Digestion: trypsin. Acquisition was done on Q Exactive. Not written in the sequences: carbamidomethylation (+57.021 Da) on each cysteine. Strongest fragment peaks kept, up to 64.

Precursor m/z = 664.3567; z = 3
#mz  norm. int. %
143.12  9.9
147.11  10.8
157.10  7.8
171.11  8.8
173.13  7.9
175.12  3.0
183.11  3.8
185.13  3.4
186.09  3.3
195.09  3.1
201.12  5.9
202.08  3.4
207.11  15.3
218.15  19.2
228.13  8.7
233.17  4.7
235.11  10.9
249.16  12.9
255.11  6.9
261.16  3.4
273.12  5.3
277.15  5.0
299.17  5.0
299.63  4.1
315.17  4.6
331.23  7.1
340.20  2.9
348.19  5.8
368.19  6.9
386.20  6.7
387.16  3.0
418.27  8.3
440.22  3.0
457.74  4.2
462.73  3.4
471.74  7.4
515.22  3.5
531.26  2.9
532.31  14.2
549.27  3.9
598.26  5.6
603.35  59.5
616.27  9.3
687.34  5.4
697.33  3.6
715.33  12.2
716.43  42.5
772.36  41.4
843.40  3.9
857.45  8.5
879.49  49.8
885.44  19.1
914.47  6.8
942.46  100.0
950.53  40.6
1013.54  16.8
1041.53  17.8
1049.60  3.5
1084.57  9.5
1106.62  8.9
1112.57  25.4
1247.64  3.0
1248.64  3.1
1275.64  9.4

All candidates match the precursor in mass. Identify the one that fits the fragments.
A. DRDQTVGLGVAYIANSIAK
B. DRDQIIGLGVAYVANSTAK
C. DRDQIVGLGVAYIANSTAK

Answer: A

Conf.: 0.99
Annotation:
* 143.12 = int GL-CO
* 147.11 = y_1+
* 157.10 = int VG
* 171.11 = int GL
* 185.13 = int IA
* 186.09 = int AN
* 201.12 = y_2-NH3+
* 202.08 = int NS
* 207.11 = int AY-CO
* 218.15 = y_2+
* 228.13 = int GLG
* 235.11 = int AY
* 249.16 = int YI-CO
* 255.11 = b_2-NH3+
* 273.12 = int ANS
* 277.15 = int YI
* 299.17 = int IAN
* 299.63 = b_5-H2O++
* 315.17 = int NSI
* 331.23 = y_3+
* 348.19 = int AYI
* 386.20 = int QTVG
* 387.16 = b_3+
* 418.27 = y_4+
* 462.73 = b_9-H2O++
* 471.74 = b_9++
* 515.22 = b_4+
* 532.31 = y_5+
* 598.26 = b_5-H2O+
* 603.35 = y_6+
* 616.27 = b_5+
* 687.34 = a_6+
* 697.33 = b_6-H2O+
* 715.33 = b_6+
* 716.43 = y_7+
* 772.36 = b_7+
* 857.45 = a_8+
* 879.49 = y_8+
* 885.44 = b_8+
* 914.47 = b_18-NH3++
* 942.46 = b_9+
* 950.53 = y_9+
* 1013.54 = a_10+
* 1041.53 = b_10+
* 1049.60 = y_10+
* 1084.57 = a_11+
* 1106.62 = y_11+
* 1112.57 = b_11+
* 1247.64 = a_12+
* 1248.64 = a_12+ 13C
* 1275.64 = b_12+